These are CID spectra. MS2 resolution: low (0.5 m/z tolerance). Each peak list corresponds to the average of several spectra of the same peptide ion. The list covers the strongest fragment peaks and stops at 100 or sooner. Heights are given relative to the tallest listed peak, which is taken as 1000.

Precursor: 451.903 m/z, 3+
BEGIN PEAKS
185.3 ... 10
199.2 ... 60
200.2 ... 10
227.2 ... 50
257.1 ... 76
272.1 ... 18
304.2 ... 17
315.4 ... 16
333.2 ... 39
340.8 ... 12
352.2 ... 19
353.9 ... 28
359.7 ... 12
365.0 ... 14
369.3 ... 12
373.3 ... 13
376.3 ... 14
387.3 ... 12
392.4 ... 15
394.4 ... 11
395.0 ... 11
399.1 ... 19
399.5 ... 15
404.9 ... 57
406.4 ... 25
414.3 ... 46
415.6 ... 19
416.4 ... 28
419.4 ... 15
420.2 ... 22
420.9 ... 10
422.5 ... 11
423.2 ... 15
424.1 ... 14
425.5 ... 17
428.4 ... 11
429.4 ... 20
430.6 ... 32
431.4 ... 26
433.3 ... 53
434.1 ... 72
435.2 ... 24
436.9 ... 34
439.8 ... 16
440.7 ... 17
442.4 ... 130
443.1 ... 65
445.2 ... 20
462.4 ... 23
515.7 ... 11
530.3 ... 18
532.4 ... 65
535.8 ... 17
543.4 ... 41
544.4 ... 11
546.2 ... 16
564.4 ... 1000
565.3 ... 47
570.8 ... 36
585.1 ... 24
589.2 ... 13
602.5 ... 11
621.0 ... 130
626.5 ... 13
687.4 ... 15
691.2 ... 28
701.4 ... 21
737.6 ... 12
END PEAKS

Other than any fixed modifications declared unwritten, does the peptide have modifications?
Yes; oxidation on M4.

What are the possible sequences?
ILGM(ox)DAGHPVATR
Confidence: confident, 99%

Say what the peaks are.
199.2: a2
227.2: b2
404.9: y8(2+)
406.4: b8(2+)
462.4: y9(2+)
543.4: y5
544.4: y5 M+1
564.4: y11(2+)
621.0: y12(2+)

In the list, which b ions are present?
b2 and b8.

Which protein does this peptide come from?
Lanosterol synthase erg7 (erg7, Q10231), residues 160 to 172.